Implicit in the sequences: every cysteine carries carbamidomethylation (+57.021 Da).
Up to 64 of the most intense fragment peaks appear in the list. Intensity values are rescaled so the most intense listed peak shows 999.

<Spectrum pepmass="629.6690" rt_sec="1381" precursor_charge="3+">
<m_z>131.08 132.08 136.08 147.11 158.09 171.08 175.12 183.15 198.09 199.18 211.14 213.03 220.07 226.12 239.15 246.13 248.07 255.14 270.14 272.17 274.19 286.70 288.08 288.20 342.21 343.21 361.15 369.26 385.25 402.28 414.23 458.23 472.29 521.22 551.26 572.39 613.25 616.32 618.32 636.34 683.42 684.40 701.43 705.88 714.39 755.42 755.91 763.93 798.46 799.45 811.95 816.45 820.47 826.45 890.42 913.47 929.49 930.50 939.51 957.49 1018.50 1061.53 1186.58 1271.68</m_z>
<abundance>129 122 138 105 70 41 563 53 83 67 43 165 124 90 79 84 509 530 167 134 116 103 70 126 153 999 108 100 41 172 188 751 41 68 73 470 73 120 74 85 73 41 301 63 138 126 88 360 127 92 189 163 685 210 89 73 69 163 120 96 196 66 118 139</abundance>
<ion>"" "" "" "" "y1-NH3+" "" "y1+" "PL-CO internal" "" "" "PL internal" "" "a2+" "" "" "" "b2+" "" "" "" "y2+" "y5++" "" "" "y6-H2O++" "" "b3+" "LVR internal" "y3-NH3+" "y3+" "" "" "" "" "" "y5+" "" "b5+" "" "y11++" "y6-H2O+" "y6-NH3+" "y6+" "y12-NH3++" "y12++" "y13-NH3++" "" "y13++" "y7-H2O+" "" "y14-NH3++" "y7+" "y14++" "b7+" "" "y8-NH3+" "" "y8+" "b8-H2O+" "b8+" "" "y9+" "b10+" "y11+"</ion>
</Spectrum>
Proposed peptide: SCLVRPLMNDEGLKVR, 99%
Mods: only the fixed ones | Precursor error: -0.8 ppm | Matched intensity: 55% | Bonds covered: 12 of 15 | Taxon: Homo sapiens | Observed mass: 1885.985 Da

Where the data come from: The sample derives from Homo sapiens. Proteins were cut into peptides with trypsin. Ions fragmented via HCD.